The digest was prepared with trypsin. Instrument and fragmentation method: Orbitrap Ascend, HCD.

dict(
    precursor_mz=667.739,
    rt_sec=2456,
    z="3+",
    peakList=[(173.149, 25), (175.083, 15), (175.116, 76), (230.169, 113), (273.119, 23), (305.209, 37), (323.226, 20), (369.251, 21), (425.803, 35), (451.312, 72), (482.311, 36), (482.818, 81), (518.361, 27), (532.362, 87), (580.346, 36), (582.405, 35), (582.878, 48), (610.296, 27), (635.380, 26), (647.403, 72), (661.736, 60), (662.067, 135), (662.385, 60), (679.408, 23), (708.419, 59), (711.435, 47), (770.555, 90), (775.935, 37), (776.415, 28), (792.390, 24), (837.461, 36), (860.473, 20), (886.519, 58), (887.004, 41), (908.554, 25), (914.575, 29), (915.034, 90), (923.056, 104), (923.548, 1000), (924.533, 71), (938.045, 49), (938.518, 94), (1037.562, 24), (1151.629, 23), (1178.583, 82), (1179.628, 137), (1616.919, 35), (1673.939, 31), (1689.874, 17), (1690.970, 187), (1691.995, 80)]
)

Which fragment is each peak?
451.312  y1 +K[TMTpro]
708.419  y3 +QE
837.461  y4 +E
938.518  y5 +T
1037.562  y6 +V
1151.629  y7 +N
425.803  b2(2+) +[TMTpro]-K[TMTpro]L
482.818  b3(2+) +N
532.362  b4(2+) +V
582.878  b5(2+) +T
647.403  b6(2+) +E
711.435  b7(2+) +Q
661.736  p-H2O(3+)
662.067  p-NH3(3+)

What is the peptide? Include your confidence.
[TMTpro]-K[TMTpro]LNVTEQEK[TMTpro]
Est. probability: 99%

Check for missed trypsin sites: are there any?
Uncut after K1; total 1.